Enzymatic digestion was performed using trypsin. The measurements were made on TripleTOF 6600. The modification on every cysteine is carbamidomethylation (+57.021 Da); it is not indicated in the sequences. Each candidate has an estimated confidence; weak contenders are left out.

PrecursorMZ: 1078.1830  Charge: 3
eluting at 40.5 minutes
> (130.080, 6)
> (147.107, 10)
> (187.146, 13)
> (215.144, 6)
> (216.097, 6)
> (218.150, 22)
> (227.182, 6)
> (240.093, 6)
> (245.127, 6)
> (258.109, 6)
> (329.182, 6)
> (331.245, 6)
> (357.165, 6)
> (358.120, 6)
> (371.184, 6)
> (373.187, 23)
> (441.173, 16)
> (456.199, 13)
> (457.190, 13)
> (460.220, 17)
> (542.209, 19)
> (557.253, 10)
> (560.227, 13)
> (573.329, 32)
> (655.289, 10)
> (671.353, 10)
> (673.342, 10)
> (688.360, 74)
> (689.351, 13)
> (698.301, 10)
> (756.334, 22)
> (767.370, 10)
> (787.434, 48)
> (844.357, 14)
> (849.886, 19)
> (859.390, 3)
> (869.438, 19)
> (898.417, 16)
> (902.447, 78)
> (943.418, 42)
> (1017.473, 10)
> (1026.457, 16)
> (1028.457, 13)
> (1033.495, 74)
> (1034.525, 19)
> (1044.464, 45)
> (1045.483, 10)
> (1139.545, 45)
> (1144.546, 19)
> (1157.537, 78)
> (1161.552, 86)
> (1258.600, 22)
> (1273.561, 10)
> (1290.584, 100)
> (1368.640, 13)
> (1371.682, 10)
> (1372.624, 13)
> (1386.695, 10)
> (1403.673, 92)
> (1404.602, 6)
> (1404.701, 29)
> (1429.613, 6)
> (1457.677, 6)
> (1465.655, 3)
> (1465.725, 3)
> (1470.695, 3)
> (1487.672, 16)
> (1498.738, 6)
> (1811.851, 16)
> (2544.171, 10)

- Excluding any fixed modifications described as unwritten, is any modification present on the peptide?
  No, nothing to report.

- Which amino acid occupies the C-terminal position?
  K (lysine).

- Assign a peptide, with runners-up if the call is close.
  MLQSPDGDVTITNDGATILEQMDVDNQIAK (99%)

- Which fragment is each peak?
  216.097 int(QS), 218.150 y2, 258.109 int(EQ), 329.182 int(LQS), 373.187 b3, 460.220 b4, 573.329 y5, 688.360 y6, 787.434 y7, 844.357 b8, 902.447 y8, 943.418 b9, 1026.457 b10-H2O, 1033.495 y9, 1044.464 b10, 1139.545 b11-H2O, 1144.546 y10-NH3, 1157.537 b11, 1161.552 y10, 1258.600 b12, 1273.561 y11-NH3, 1290.584 y11, 1372.624 b13, 1403.673 y12, 1487.672 b14, 1498.738 y13-H2O, 1811.851 b18-H2O, 2544.171 y24-NH3

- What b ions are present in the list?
  b3, b4, b8, b9, b10, b11, b12, b13 and b14.

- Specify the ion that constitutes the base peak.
  The peak at m/z 1290.584 belongs to y11, i.e. the last 11 residues (EQMDVDNQIAK), charge 1+.

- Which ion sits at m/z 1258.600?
  The peak at m/z 1258.600 is assigned to b12, which represents the first 12 residues (MLQSPDGDVTIT), charge 1+.

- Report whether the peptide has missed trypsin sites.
  Missed sites: 0.